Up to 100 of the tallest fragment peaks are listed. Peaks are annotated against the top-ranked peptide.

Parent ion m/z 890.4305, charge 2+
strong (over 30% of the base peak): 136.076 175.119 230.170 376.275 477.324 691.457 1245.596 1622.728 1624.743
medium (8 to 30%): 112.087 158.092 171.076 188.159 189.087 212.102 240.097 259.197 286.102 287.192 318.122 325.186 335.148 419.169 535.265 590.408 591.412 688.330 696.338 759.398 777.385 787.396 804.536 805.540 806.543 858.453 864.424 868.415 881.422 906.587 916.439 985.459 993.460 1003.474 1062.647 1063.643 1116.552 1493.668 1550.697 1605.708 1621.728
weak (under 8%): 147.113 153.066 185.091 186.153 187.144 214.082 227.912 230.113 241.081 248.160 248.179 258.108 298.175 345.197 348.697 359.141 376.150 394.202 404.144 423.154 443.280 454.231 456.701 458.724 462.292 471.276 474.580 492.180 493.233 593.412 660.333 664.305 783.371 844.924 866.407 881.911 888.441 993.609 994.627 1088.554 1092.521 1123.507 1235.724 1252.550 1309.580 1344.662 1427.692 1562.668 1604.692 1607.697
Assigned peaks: 175.119 y1 | 335.148 y2 | 535.265 y4 | 664.305 y5 | 777.385 y6 | 864.424 y7 | 993.460 y8 | 1092.521 y9 | 1252.550 y10 | 1309.580 y11 | 1493.668 y13 | 287.192 b1 | 471.276 b3 | 688.330 b5 | 787.396 b6 | 916.439 b7 | 1003.474 b8 | 1116.552 b9 | 1245.596 b10 | 1344.662 b11 | 158.092 y1-NH3 | 318.122 y2-NH3 | 419.169 y3-NH3 | 985.459 b8-H2O | 1427.692 b12-H2O | 259.197 a1 | 443.280 a3 | 660.333 a5 | 759.398 a6 | 888.441 a7 | 1088.554 a9 | 881.422 parent-H2O^2 | 881.911 parent-NH3^2 | 112.087 imm(R-NH3) | 230.170 tag ion
ID: [TMT6plex]-GPSGC[Carbamidomethyl]VESLEVTC[Carbamidomethyl]R, probability 0.99
Mods: a TMT 6/10/11-plex tag on the N-terminus, carbamidomethylation on C5 and carbamidomethylation on C13
Formula: C69[13C]4H123N20[15N]O26S2
Matched intensity: 38%
Organism: Homo sapiens
Neutral mass: 1778.846 Da

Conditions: Material from Homo sapiens was analysed. Sample details: strain: HEK293; material: cell lysate; treatment: anti-myc co-immunoprecipitation (PMP22 bait); extract: anti-myc immunoprecipitate; method: TMT 6-plex, MudPIT LC-MS/MS. Digestion of the proteins employed trypsin. The fragments were produced by HCD.